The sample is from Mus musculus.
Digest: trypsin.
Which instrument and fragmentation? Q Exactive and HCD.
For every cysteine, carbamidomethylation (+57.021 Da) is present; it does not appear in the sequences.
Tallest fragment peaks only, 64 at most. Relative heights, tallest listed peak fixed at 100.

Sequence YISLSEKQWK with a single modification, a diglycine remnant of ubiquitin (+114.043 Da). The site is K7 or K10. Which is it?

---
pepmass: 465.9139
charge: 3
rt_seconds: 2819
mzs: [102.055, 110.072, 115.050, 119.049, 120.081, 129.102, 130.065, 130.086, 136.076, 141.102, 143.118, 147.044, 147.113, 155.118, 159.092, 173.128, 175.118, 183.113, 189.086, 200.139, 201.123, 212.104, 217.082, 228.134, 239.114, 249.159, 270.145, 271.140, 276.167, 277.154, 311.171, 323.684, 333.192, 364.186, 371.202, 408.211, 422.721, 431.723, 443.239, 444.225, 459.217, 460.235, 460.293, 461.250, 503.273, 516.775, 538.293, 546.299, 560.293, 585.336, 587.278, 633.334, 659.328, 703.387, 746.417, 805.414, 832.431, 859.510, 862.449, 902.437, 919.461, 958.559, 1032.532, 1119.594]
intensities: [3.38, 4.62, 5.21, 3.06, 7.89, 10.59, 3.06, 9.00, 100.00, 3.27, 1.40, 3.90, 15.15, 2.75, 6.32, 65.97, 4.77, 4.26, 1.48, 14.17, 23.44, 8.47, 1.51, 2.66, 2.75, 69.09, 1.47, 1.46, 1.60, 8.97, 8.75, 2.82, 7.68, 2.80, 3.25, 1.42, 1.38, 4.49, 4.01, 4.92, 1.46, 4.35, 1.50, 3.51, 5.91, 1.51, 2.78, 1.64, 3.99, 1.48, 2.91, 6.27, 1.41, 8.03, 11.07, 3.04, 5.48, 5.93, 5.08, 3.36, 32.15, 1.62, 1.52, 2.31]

Result: site K7, YISLSEK(+114.04)QWK. Modification at K7 explains y1 at 147.113, y2 at 333.192 and y3 at 461.250; modification at K10 does not.

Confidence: confident
Marked peaks: {"102.055": "immonium E", "129.102": "y1-H2O", "130.086": "y1-NH3", "136.076": "immonium Y", "147.113": "y1", "159.092": "immonium W", "173.128": "internal IS-CO", "183.113": "internal IS-H2O", "189.086": "internal SE-CO", "201.123": "internal IS", "217.082": "internal SE", "249.159": "a2", "277.154": "b2", "333.192": "y2", "364.186": "b3", "371.202": "internal K(+114.04)Q", "443.239": "y3-H2O", "444.225": "y3-NH3", "459.217": "internal SEK(+114.04)", "460.235": "y6^2", "461.250": "y3", "516.775": "y7^2", "560.293": "y8^2", "587.278": "internal SEK(+114.04)Q", "703.387": "y4", "832.431": "y5", "902.437": "y6-NH3", "919.461": "y6"}